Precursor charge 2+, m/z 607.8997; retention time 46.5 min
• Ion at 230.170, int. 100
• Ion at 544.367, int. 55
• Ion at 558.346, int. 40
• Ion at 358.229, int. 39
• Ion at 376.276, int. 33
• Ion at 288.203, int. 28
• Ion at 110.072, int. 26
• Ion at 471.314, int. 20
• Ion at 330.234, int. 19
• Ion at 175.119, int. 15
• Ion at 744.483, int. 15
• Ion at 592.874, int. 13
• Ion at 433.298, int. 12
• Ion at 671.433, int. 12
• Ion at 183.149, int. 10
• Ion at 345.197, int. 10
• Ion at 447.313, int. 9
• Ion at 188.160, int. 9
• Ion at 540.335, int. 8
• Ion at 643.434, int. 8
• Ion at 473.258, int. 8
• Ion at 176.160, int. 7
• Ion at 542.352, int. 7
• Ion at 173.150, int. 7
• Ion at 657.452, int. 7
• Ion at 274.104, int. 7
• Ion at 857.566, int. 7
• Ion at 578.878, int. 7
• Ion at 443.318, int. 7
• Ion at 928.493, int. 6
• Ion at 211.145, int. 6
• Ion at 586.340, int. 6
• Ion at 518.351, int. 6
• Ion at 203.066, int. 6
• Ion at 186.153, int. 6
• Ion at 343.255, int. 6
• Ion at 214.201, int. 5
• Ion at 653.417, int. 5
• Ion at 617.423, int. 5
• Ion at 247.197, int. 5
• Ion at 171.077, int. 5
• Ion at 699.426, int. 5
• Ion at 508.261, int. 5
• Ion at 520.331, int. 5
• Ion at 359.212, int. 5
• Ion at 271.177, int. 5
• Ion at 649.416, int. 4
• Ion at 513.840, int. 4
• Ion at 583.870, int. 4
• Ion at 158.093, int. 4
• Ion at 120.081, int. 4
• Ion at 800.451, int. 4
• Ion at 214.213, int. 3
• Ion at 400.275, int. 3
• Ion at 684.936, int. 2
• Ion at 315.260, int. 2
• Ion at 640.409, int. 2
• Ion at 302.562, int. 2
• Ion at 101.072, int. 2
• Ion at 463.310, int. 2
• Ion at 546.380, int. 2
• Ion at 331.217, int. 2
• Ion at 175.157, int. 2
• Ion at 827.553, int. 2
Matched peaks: immonium Q at 101.07; whole tag at 230.17; a1 at 330.23; b1 at 358.23; y1 at 376.28; a2 at 443.32; y2 at 447.31; b2 at 471.31; b3-H2O at 540.34; y3 at 544.37; b3 at 558.35; a4 at 643.43; b4-H2O at 653.42; y4 at 657.45; b4 at 671.43; y5 at 744.48; y6 at 857.57
Top hit: (+229.16)-QISLPAK(+229.16)
Estimated confidence: 99%
Precursor error: +4.0 ppm
Explained intensity: 56%
Bond coverage: 6 of 6
Protein match: Mitochondrial glutamate carrier 1 (Slc25a22, Q9D6M3)
Protein positions: 5-11
Organism: Mus musculus
Residues the ladder does not order: none

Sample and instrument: The origin of the sample is Mus musculus. Gastrocnemius or tibialis anterior lysed in SDC, trypsin digested, TMT 10-plex labeled, high-pH fractionated into 12 fractions; nanoLC (EASY-nLC 1000, C18, 90 min gradient) on Q Exactive HF, HCD. Recorded for this sample: material: skeletal muscle. For digestion, trypsin was used. Instrument of acquisition: Q Exactive HF.